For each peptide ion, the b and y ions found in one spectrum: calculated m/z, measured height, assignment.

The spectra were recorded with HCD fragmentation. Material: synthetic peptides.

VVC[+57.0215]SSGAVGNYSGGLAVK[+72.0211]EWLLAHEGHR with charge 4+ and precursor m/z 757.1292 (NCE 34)
(175.119, 424) y1
(199.144, 453) b2
(312.178, 66) y2
(318.154, 29) y5 2+
(359.175, 46) b3
(369.199, 381) y3
(410.215, 36) y7 2+
(446.207, 51) b4
(466.757, 61) y8 2+
(483.253, 50) y11 3+
(498.242, 361) y4
(559.796, 111) y9 2+
(590.260, 40) b6
(624.318, 99) y10 2+
(635.301, 663) y5
(661.297, 39) b7
(706.338, 959) y6
(724.376, 472) y11 2+
(773.910, 397) y12 2+
(809.428, 735) y13 2+
(817.387, 232) b9
(819.422, 848) y7
(865.970, 154) y14 2+
(894.481, 273) y15 2+
(922.992, 962) y16 2+
(932.506, 503) y8
(966.508, 999) y17 2+
(1048.040, 222) y18 2+
(1105.061, 61) y19 2+
(1118.585, 739) y9
(1133.572, 250) y20 2+
(1183.106, 36) y21 2+
(1247.628, 777) y10
(1447.744, 579) y11
(1546.812, 227) y12
(1617.850, 90) y13

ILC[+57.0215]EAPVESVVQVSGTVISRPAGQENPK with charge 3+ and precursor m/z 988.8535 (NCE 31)
(147.113, 152) y1
(227.175, 221) b2
(244.129, 83) y4 2+
(244.166, 181) y2
(358.208, 52) y3
(387.206, 233) b3
(516.249, 82) b4
(542.281, 97) y10 2+
(587.286, 133) b5
(615.310, 14) y5
(684.339, 22) b6
(698.881, 9) y13 2+
(727.392, 88) y14 2+
(783.407, 12) b7
(820.442, 28) y16 2+
(840.421, 105) y8
(884.471, 36) y17 2+
(912.450, 44) b8
(934.005, 91) y18 2+
(983.539, 32) y19 2+
(996.522, 40) y9
(1027.055, 66) y20 2+
(1083.554, 72) y10
(1091.577, 223) y21 2+
(1141.111, 49) y22 2+
(1189.637, 999) y23 2+
(1196.638, 55) y11
(1225.156, 90) y24 2+
(1289.677, 63) y25 2+
(1295.707, 24) y12
(1369.693, 21) y26 2+
(1424.745, 26) b13
(1453.776, 47) y14
(1540.808, 125) y15
(1767.935, 25) y17
(1768.915, 16) b17

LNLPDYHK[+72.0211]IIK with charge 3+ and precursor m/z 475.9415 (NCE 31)
(147.113, 551) y1
(228.134, 878) b2
(260.197, 268) y2
(341.218, 74) b3
(373.281, 16) y3
(427.214, 317) b7 2+
(437.263, 68) y6 2+
(494.777, 27) y7 2+
(543.303, 999) y8 2+
(553.298, 13) b5
(573.397, 167) y4
(599.845, 219) y9 2+
(640.356, 12) b10 2+
(656.867, 19) y10 2+
(710.456, 141) y5
(873.519, 101) y6
(988.546, 153) y7
(1085.599, 107) y8

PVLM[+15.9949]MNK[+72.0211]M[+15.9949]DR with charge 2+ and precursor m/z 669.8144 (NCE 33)
(175.119, 349) y1
(197.128, 999) b2
(290.146, 51) y2
(310.213, 257) b3
(437.181, 78) y3
(457.248, 129) b4
(515.212, 48) y7 2+
(571.754, 66) y8 2+
(637.297, 85) y4
(751.340, 226) y5
(882.381, 396) y6
(1029.416, 241) y7
(1142.500, 281) y8
(1241.569, 72) y9

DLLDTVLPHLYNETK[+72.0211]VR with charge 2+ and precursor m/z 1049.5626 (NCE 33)
(175.119, 58) y1
(229.118, 125) b2
(274.187, 15) y2
(342.202, 75) b3
(457.229, 58) b4
(474.303, 14) y3
(558.277, 139) b5
(575.351, 45) y4
(616.325, 85) y9 2+
(657.345, 52) b6
(664.852, 171) y10 2+
(704.394, 25) y5
(721.394, 44) y11 2+
(770.429, 13) b7
(818.437, 52) y6
(821.452, 22) y13 2+
(878.965, 10) y14 2+
(935.507, 10) y15 2+
(981.500, 156) y7
(992.049, 10) y16 2+
(1004.541, 18) b9
(1094.584, 164) y8
(1117.625, 13) b10
(1231.643, 90) y9
(1328.696, 999) y10
(1441.780, 217) y11
(1523.774, 9) b13
(1540.848, 54) y12
(1641.896, 28) y13
(1756.923, 37) y14

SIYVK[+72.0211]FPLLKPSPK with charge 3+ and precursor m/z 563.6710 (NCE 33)
(147.113, 36) y1
(201.123, 308) b2
(244.166, 118) y2
(364.187, 89) b3
(428.250, 253) y4
(440.287, 170) y8 2+
(463.255, 436) b4
(513.821, 143) y9 2+
(556.345, 118) y5
(613.879, 208) y10 2+
(663.413, 116) y11 2+
(669.429, 102) y6
(744.945, 116) y12 2+
(782.513, 51) y7
(879.566, 999) y8
(1026.635, 422) y9
(1226.751, 155) y10

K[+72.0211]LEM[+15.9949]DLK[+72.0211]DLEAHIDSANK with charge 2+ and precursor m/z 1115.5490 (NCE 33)
(147.113, 131) y1
(261.156, 523) y2
(314.207, 898) b2
(332.193, 172) y3
(419.225, 648) y4
(443.250, 999) b3
(534.252, 738) y5
(647.336, 623) y6
(705.312, 520) b5
(784.395, 820) y7
(855.432, 750) y8
(984.474, 625) y9
(985.475, 391) b16 2+
(1097.559, 464) y10
(1133.539, 291) b8
(1212.585, 663) y11
(1412.702, 444) y12
(1640.813, 167) y14

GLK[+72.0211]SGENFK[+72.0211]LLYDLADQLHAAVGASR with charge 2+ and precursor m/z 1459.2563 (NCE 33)
(171.113, 171) b2
(175.119, 287) y1
(371.229, 306) b3
(390.210, 871) y4
(489.278, 294) y5
(560.315, 671) y6
(631.352, 606) y7
(768.411, 796) y8
(850.442, 148) y16 2+
(881.495, 335) y9
(905.436, 288) b8
(1009.554, 999) y10
(1124.581, 457) y11
(1195.618, 481) y12
(1308.702, 646) y13
(1423.729, 852) y14
(1586.792, 879) y15
(1699.876, 666) y16
(1812.960, 628) y17

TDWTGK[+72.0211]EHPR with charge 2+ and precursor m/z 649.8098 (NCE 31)
(175.119, 999) y1
(217.082, 242) b2
(272.172, 437) y2
(369.698, 3) y5 2+
(398.209, 66) y6 2+
(403.161, 73) b3
(409.231, 202) y3
(538.273, 90) y4
(541.773, 174) y8 2+
(738.389, 96) y5
(795.411, 452) y6
(890.389, 26) b7
(896.458, 587) y7
(1027.448, 40) b8
(1082.538, 92) y8

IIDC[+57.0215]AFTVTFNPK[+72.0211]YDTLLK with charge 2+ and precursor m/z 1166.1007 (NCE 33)
(147.113, 78) y1
(227.175, 279) b2
(260.197, 130) y2
(342.202, 271) b3
(373.281, 62) y3
(474.329, 252) y4
(502.233, 17) b4
(589.356, 265) y5
(752.419, 312) y6
(952.535, 55) y7
(1049.588, 999) y8
(1163.631, 366) y9
(1310.699, 241) y10
(1411.747, 539) y11
(1510.815, 194) y12
(1611.863, 210) y13
(1758.931, 82) y14
(1829.968, 35) y15

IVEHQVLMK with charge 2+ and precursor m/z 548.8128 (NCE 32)
(147.113, 999) y1
(213.160, 833) b2
(240.134, 58) b4 2+
(278.153, 548) y2
(342.202, 111) b3
(353.698, 21) b6 2+
(378.215, 321) y6 2+
(391.237, 193) y3
(410.240, 20) b7 2+
(442.737, 510) y7 2+
(479.261, 118) b4
(490.306, 172) y4
(492.271, 776) y8 2+
(607.320, 445) b5
(618.364, 265) y5
(706.388, 518) b6
(755.423, 530) y6
(819.472, 325) b7
(884.466, 982) y7
(950.513, 45) b8
(983.534, 315) y8

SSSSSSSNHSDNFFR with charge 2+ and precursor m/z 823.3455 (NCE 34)
(175.071, 328) b2
(175.119, 544) y1
(262.103, 80) b3
(322.187, 136) y2
(349.135, 55) b4
(461.712, 138) y7 2+
(469.256, 135) y3
(518.733, 60) y8 2+
(562.249, 77) y9 2+
(583.299, 713) y4
(605.765, 190) y10 2+
(649.281, 106) y11 2+
(692.797, 162) y12 2+
(698.326, 296) y5
(736.313, 238) y13 2+
(779.829, 86) y14 2+
(785.358, 999) y6
(861.333, 115) b9
(922.417, 670) y7
(1036.459, 418) y8
(1063.392, 111) b11
(1123.492, 522) y9
(1177.435, 50) b12
(1210.524, 540) y10
(1297.556, 389) y11
(1384.588, 169) y12
(1471.620, 155) y13